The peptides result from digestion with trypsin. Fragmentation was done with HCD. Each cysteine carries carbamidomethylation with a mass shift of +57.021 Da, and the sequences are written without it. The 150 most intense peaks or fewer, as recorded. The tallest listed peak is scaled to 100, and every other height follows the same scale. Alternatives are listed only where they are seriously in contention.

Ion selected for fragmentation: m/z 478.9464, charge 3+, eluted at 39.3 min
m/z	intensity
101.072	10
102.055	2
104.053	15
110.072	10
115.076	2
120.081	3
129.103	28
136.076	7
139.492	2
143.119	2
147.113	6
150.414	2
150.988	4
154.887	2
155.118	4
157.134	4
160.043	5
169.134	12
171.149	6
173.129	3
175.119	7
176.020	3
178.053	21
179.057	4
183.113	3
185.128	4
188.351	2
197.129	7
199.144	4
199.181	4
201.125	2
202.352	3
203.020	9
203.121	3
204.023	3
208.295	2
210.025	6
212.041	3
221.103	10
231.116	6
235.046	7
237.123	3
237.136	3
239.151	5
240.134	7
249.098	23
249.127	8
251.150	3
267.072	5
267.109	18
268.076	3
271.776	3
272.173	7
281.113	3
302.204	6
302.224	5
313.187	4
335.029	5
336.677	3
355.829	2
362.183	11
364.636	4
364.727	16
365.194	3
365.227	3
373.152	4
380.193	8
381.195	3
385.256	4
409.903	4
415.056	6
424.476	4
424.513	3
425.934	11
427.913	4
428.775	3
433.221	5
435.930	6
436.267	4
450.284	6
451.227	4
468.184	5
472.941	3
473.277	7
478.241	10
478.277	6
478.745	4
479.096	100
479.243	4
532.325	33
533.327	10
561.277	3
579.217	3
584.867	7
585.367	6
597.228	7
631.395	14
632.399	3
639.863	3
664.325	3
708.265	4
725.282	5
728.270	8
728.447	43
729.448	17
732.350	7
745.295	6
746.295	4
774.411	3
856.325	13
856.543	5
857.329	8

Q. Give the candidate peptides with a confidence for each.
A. EHLAQKPVFLPR
P(correct): 99%

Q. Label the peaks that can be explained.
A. 175.119 y1 | 272.173 y2 | 385.256 y3 | 532.325 y4 | 631.395 y5 | 728.447 y6 | 364.727 y6²⁺ | 856.543 y7 | 428.775 y7²⁺ | 584.867 y10²⁺ | 435.930 y11³⁺ | 267.109 b2 | 380.193 b3 | 451.227 b4 | 249.098 b2-H2O | 362.183 b3-H2O | 433.221 b4-H2O | 561.277 b5-H2O | 102.055 a1 | 472.941 precursor-H2O³⁺ | 313.187 int. LAQ | 101.072 imm Q | 110.072 imm H | 120.081 imm F | 365.227 y6²⁺+i | 381.195 b3+i | 436.267 y11³⁺+i | 533.327 y4+i | 585.367 y10²⁺+i | 632.399 y5+i | 729.448 y6+i